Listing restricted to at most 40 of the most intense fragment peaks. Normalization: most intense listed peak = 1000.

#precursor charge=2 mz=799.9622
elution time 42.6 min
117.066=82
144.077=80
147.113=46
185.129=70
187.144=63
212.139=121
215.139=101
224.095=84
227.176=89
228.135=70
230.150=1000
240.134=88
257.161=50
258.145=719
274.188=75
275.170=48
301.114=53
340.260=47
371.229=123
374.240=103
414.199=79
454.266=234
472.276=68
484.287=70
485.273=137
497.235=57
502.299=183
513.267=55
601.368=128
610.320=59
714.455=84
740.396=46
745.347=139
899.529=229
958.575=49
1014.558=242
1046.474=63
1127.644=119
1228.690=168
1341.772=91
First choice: (+57.02)-SIITLDGGALVQVQK
How sure: 0.70
Ions assigned:
* 147.113 = y1
* 275.170 = y2
* 374.240 = y3
* 502.299 = y4
* 601.368 = y5
* 714.455 = y6
* 899.529 = y9
* 1014.558 = y10
* 1127.644 = y11
* 1228.690 = y12
* 1341.772 = y13
* 258.145 = b2
* 371.229 = b3
* 472.276 = b4
* 257.161 = y2-H2O
* 484.287 = y4-H2O
* 485.273 = y4-NH3
* 240.134 = b2-H2O
* 454.266 = b4-H2O
* 117.066 = a1
* 230.150 = a2
* 185.129 = internal AL
* 187.144 = internal IT-CO
* 215.139 = internal IT
* 227.176 = internal II
* 228.135 = internal VQ
* 301.114 = internal DGGA

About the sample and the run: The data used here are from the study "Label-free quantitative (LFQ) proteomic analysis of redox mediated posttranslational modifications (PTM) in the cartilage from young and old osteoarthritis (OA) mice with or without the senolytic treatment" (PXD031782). The biological material was derived from Mus musculus. Sample conditions: strain: C57BL/6; material: knee joint cartilage; health: osteoarthritis (anterior cruciate ligament transection). The digest was prepared with trypsin. Spectra were acquired on Q Exactive HF.